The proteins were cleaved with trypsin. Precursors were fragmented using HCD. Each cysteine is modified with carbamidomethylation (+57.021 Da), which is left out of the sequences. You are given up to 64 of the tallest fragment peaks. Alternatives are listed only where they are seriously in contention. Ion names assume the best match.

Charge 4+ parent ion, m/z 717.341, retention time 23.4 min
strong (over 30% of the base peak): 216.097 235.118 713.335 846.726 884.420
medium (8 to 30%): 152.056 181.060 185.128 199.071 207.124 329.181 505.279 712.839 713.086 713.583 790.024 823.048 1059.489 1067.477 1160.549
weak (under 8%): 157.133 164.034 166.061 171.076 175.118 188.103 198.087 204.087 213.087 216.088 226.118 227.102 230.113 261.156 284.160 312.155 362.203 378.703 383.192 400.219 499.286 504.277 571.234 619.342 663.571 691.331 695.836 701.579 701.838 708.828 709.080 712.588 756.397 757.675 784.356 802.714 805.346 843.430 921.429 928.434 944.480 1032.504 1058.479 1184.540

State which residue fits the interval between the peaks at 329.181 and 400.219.
Peak-to-peak difference 71.038; matches alanine (A), residue mass 71.037.

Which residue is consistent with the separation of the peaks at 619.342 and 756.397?
The spacing of 137.055 matches histidine (H), whose residue mass is 137.059.

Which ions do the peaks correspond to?
y2 261.156 | y3 362.203 | y6 619.342 | y7 756.397 | y7(2+) 378.703 | y8 843.430 | y9 944.480 | y11 1160.549 | y20(2+) 1067.477 | y21(3+) 757.675 | y22(2+) 1184.540 | y22(3+) 790.024 | y23(3+) 823.048 | y24(3+) 846.726 | y25(3+) 884.420 | y25(4+) 663.571 | b2 216.097 | b3 329.181 | b4 400.219 | b5 499.286 | b13(2+) 695.836 | y20-H2O(2+) 1058.479 | b2-H2O 198.087 | b2-NH3 199.071 | b3-NH3 312.155 | b4-NH3 383.192 | a2 188.103 | precursor-H2O(4+) 712.839 | precursor-NH3(4+) 713.086 | int(LA-CO) 157.133 | int(LA) 185.128 | int(PH-CO) 207.124 | int(PE) 227.102 | int(TQ) 230.113 | int(PH) 235.118 | int(PETQD) 571.234 | precursor-NH3(4+) M+1 713.335 | precursor-NH3(4+) M+2 713.583

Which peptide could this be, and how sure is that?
{"SQLAVPHPETQDSSTQTDTSHSGITNK": 0.99}